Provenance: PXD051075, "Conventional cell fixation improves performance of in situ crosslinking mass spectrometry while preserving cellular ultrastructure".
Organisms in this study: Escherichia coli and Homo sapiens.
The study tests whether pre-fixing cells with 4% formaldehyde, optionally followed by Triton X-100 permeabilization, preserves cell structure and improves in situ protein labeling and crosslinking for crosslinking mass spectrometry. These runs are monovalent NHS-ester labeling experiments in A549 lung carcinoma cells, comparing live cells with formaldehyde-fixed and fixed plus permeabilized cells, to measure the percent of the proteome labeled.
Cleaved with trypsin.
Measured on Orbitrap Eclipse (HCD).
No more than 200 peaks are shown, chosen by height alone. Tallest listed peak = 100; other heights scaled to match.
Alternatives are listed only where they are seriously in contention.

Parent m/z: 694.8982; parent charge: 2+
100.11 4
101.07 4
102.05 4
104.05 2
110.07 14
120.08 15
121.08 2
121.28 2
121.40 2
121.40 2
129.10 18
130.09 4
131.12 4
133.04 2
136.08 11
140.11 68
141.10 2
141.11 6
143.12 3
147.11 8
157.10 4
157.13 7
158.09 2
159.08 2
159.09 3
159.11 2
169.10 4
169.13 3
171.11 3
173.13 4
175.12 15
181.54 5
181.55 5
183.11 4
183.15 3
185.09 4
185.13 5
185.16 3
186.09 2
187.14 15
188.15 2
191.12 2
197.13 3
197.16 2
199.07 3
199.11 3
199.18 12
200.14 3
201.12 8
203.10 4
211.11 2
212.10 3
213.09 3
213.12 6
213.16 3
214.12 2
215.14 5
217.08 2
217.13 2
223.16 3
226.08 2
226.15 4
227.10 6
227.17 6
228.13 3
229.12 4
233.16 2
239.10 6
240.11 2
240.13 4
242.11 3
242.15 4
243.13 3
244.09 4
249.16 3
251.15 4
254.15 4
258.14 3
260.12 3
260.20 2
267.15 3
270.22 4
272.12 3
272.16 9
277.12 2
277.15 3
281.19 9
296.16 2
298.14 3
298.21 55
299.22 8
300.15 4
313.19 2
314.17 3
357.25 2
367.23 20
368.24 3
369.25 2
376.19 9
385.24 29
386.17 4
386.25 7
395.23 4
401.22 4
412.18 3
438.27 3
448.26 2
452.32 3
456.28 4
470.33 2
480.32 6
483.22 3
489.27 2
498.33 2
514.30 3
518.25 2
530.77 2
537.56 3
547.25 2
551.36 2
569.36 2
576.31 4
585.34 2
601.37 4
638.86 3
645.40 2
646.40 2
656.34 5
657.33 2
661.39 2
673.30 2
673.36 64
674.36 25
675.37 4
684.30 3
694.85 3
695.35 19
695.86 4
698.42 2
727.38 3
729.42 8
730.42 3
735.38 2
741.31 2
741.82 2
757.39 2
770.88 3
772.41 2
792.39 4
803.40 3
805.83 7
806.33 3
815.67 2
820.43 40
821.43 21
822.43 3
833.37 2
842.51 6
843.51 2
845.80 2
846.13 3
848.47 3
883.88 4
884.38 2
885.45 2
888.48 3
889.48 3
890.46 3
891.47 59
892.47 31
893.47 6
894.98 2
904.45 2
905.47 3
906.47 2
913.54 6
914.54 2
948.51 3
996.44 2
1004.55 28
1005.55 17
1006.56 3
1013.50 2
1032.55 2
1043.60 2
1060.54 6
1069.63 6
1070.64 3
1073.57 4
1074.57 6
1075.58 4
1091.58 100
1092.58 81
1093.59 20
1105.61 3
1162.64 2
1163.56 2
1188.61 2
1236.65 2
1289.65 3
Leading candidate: LK(prop)SIAFPSIGSGR
P(correct): 0.90
Mods: propionylation on K2
Formula: C63H105N17O18
Calculated monoisotopic mass: 1387.7823 Da
Error: -0.4 ppm
Share of listed intensity explained: 58%
Organism: Homo sapiens
Precursor neutral mass: 1387.782 Da
Order taken from the database: L1-K2, G10-G12
Explained peaks: 120.08 immonium F, 121.08 immonium F 13C, 143.12 internal IG-CO, 157.10 internal PS-CO, 157.13 internal IA-CO, 158.09 y1-NH3, 171.11 internal IG, 173.13 internal SI-CO, 175.12 y1, 183.11 internal SI-H2O, 185.09 internal PS, 185.13 internal IA, 201.12 internal SI, 240.13 internal SIG-H2O, 254.15 internal K(prop)S-H2O, 258.14 internal SIG, 270.22 a2, 272.16 internal K(prop)S, 281.19 b2-NH3, 298.21 b2, 299.22 b2 13C, 357.25 a3, 367.23 b3-H2O, 368.24 b3-H2O 13C, 376.19 y4, 385.24 b3, 386.25 b3 13C, 456.28 internal K(prop)SIA, 470.33 a4, 480.32 b4-H2O, 489.27 y5, 498.33 b4, 551.36 b5-H2O, 569.36 b5, 576.31 y6, 656.34 y7-NH3, 657.33 y7-NH3 13C, 673.36 y7, 674.36 y7 13C, 675.37 y7 13C2, 698.42 b6-H2O, 803.40 y8-NH3, 820.43 y8, 821.43 y8 13C, 822.43 y8 13C2, 891.47 y9, 892.47 y9 13C, 893.47 y9 13C2, 1004.55 y10, 1005.55 y10 13C, 1006.56 y10 13C2, 1073.57 y11-H2O, 1074.57 y11-H2O 13C, 1075.58 y11-H2O 13C2, 1091.58 y11, 1092.58 y11 13C, 1093.59 y11 13C2